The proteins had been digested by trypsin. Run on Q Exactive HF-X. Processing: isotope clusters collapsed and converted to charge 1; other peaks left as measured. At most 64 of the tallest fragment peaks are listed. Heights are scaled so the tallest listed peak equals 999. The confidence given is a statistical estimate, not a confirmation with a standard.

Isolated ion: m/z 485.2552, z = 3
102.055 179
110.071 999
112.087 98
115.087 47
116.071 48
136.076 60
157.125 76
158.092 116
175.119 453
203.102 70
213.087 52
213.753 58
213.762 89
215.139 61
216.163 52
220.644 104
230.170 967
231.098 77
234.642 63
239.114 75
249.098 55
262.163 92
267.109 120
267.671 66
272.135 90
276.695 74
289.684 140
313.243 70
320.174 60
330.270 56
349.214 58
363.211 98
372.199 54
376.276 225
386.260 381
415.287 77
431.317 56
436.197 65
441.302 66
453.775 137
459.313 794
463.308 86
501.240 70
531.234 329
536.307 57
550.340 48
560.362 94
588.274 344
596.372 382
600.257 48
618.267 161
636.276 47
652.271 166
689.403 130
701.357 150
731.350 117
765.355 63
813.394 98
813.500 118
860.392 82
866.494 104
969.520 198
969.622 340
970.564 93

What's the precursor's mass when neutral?
From (m/z − 1.00728) × 3 we get 1452.744 Da.

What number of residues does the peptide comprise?
The peptide has 10 residues.

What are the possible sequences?
- TK(tmt)TEISEM(ox)NR [high]

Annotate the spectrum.
m/z 102.055: immonium E
m/z 112.087: immonium R-NH3
m/z 158.092: y1-NH3
m/z 175.119: y1
m/z 230.170: tag ion
m/z 272.135: y2-NH3
m/z 372.199: y3-CH4SO
m/z 431.317: a2
m/z 436.197: y3
m/z 441.302: b2-H2O
m/z 459.313: b2
m/z 501.240: y4-CH4SO
m/z 560.362: b3
m/z 588.274: y5-CH4SO
m/z 652.271: y5
m/z 689.403: b4
m/z 701.357: y6-CH4SO
m/z 765.355: y6